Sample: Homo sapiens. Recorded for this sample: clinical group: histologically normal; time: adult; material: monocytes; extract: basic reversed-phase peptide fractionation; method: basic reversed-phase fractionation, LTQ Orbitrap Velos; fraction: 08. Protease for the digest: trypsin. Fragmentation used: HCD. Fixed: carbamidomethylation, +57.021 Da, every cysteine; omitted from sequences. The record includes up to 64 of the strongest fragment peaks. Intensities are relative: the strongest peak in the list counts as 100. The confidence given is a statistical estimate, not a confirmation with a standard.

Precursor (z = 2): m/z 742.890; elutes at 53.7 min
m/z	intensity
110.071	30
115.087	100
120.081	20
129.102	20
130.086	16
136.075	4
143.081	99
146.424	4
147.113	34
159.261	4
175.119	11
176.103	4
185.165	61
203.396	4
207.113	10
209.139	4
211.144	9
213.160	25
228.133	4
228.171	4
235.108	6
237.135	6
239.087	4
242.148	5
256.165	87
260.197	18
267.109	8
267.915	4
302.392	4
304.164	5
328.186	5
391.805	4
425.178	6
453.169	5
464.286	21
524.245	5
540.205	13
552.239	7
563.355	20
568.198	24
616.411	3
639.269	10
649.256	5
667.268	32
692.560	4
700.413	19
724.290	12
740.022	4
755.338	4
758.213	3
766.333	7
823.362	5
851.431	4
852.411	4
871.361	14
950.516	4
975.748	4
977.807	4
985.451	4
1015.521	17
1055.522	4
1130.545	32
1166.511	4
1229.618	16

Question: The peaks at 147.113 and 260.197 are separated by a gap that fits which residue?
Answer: The residue matching the gap of 113.084 is leucine or isoleucine (L/I), residue mass 113.084.

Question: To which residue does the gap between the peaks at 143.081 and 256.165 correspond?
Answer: The peaks are 113.084 apart, matching leucine or isoleucine (L/I) with residue mass 113.084.

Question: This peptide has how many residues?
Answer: Length: 13 residues.

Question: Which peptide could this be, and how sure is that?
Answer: [Carbamyl]-VLVDGEEHVGFLK [99%]

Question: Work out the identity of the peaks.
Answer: 115.09 is a1, 143.08 is b1, 256.17 is b2, 185.17 is internal-LV-CO, 147.11 is y1, 1130.55 is y10, 110.07 is immonium H, 213.16 is internal-LV, 464.29 is y4, 129.10 is y1-H2O, 120.08 is immonium F, 563.36 is y5, 700.41 is y6, 260.20 is y2, 1015.52 is y9, 130.09 is y1-NH3, 1229.62 is y11, 267.11 is internal-EH, 237.14 is internal-HV, 304.16 is internal-VGF, 453.17 is internal-GEEH, 328.19 is internal-LVD, 228.17 is a2, 209.14 is internal-HV-CO

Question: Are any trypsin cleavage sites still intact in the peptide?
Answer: No, none.

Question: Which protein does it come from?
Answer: Endoplasmic reticulum membrane protein complex subunit 7 (EMC7, Q9NPA0), residues 67 to 79.